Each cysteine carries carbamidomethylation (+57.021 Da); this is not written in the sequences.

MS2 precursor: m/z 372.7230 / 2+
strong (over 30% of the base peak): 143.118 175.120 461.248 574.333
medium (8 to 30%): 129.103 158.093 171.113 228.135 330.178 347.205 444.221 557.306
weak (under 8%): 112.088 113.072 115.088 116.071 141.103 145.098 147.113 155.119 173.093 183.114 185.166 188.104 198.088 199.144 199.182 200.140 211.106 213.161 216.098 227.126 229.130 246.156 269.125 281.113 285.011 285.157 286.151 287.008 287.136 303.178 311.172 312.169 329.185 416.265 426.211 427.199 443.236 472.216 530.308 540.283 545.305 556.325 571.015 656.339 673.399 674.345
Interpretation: AVLNTAR (high, 99%)
Modified residues: none
Chemical formula: C31H57N11O10
Calculated mass: 743.4290 Da
Bond coverage: 6 of 6
Protein match: Flagellar filament outer layer protein (flaA, A0A0B7GZY3)
Residues: 286-292
Observed mass: 743.431 Da
Residues the ladder does not order: none
Identified fragments:
ion	m/z
y5	574.333
a2	143.118
y4	461.248
y1	175.120
b2	171.113
y4-NH3	444.221
y3	347.205
int. LN	228.135
y5-NH3	557.306
y3-NH3	330.178
y1-NH3	158.093
int. NT	216.098
y2-NH3	229.130
int. LNT	329.185
y2	246.156
int. LNT-H2O	311.172
int. VL-CO	185.166
int. TA	173.093
y4-H2O	443.236
int. LN-CO	200.140
imm(R-NH3)	112.088
int. TA-CO	145.098
int. NTA-H2O	269.125
y5-H2O	556.325
y6	673.399
int. NT-CO	188.104
int. NT-H2O	198.088
int. NTA	287.136
int. VL	213.161

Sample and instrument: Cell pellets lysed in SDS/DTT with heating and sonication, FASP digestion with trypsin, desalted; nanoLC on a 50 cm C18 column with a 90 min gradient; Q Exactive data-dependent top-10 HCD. Enzyme used for proteolysis: trypsin. MS/MS acquired on Q Exactive.